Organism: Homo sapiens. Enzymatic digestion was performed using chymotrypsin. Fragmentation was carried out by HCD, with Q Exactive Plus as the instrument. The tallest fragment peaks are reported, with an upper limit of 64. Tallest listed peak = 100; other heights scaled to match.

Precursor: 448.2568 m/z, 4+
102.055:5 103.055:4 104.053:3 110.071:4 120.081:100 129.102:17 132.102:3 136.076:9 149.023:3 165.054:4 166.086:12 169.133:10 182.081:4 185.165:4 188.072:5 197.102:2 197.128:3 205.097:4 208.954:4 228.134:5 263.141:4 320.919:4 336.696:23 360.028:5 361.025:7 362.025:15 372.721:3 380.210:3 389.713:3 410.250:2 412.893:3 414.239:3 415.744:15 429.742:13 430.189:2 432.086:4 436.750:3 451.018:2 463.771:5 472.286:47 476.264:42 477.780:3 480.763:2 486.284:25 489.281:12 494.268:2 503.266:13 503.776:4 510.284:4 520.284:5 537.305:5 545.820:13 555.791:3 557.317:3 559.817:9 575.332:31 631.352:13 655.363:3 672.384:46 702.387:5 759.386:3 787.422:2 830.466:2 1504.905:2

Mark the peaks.
  132.102 y1 +L
  263.141 y2 +M
  476.264 y4 +GR
  575.332 y5 +V
  672.384 y6 +P
  336.696 y6(2+)
  631.352 b6
  702.387 b7 +A
  380.210 b8(2+) +G
  429.742 b9(2+) +V
  486.284 b10(2+) +I
  559.817 b11(2+) +F
  655.363 y6-NH3
  169.133 internal PV-CO
  197.128 internal PV
  228.134 internal AGV
  410.250 internal PVGR
  104.053 imm(M)
  120.081 imm(F)

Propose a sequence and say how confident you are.
TSRSAKAGVIFPVGRML, almost certain

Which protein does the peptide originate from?
Core histone macro-H2A.1 (MACROH2A1, O75367), residues 13 to 29.

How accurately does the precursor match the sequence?
Referenced to the computed m/z of 448.2581, the error is -2.9 ppm.

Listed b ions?
b6, b7, b8, b9, b10 and b11.

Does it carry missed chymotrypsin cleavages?
Missed sites: 0.